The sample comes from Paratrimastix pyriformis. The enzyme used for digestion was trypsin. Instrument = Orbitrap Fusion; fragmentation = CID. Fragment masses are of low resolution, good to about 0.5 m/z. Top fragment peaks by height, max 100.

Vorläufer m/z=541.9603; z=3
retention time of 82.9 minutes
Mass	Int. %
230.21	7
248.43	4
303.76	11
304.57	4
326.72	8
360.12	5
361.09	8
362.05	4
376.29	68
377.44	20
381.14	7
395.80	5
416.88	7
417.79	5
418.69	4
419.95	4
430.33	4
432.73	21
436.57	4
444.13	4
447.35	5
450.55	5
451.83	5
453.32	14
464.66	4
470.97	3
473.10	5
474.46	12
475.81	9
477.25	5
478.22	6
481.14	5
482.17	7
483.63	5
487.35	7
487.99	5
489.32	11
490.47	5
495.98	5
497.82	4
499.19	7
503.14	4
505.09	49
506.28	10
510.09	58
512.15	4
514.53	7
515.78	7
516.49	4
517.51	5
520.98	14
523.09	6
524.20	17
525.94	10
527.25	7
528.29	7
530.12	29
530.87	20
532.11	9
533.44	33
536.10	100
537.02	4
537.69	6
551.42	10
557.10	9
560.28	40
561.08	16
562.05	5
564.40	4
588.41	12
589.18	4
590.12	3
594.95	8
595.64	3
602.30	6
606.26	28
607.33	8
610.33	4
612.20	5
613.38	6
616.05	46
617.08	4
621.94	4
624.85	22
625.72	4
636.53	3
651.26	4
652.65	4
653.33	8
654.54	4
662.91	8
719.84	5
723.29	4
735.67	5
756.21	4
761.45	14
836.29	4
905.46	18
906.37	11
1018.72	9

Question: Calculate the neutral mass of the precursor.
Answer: That works out to 1622.859 Da: (m/z − 1.00728) × 3.

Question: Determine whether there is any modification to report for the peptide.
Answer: Modified: yes (a TMT 6/10/11-plex tag on the N-terminus and a TMT 6/10/11-plex tag on K11).

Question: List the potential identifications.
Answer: [TMT6plex]-AGMTEADLTEK[TMT6plex] (prob. 0.99)

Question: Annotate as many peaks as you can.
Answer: {"y1": 376.29, "y2": 505.09, "y3": 606.26, "y3 2+": 303.76, "b3": 489.32, "b8": 1018.72, "b8 2+": 510.09, "b9 2+": 560.28, "y3-H2O": 588.41, "b9-H2O 2+": 551.42, "b10-H2O 2+": 616.05, "y6 2+ or b7 2+": 453.32, "b10 2+ or y9-H2O 2+": 624.85, "y6 or b7": 905.46, "p-H2O 3+": 536.10, "y1 13C": 377.44, "b3 13C": 490.47, "y2 13C": 506.28, "y3 13C": 607.33}

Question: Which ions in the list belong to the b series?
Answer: b3, b8 and b9.

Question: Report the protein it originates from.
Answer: 60S ribosomal protein L3 (PAPYR_9099, A0ABQ8UBZ4), residues 289 to 299.